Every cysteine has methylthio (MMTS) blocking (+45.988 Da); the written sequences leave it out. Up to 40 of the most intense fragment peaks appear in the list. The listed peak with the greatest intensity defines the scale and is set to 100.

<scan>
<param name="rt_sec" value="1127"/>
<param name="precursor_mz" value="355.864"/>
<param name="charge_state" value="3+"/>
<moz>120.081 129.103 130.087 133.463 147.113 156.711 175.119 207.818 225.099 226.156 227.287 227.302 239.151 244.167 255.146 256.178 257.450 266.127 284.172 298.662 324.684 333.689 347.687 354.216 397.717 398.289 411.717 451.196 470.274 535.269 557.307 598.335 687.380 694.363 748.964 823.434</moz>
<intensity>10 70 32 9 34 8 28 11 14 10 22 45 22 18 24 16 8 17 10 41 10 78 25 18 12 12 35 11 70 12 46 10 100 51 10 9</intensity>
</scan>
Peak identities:
* 147.113 = y1 +K
* 244.167 = y2 +P
* 255.146 = y4(2+) +HQ
* 298.662 = y5(2+) +S
* 256.178 = b2 +VR
* 470.274 = b4 +VD
* 557.307 = b5 +S
* 694.363 = b6 +H
* 347.687 = b6(2+)
* 411.717 = b7(2+) +Q
* 129.103 = y1-H2O
* 130.087 = y1-NH3
* 226.156 = y2-H2O
* 354.216 = y3-H2O
* 239.151 = b2-NH3
* 120.081 = b2-NH3(2+)
* 225.099 = internal-SH
* 266.127 = internal-HQ
Proposed peptide: VRVDSHQPK
Conf.: almost certain, 99%
Molecular formula: C45H76N16O14
Monoisotopic mass: 1064.5727 Da
Share of listed intensity explained: 58%
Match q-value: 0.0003
Precursor neutral mass: 1064.570 Da

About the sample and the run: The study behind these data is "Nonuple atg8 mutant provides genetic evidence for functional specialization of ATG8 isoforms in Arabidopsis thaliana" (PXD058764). Species of origin: Arabidopsis thaliana. Sample conditions: strain: Col-0; material: seedlings, 7-day-old; extract: streptavidin pull-down of biotinylated proteins, on-bead trypsin digest. Proteolytic enzyme: trypsin. Instrument: Orbitrap Exploris 480, HCD.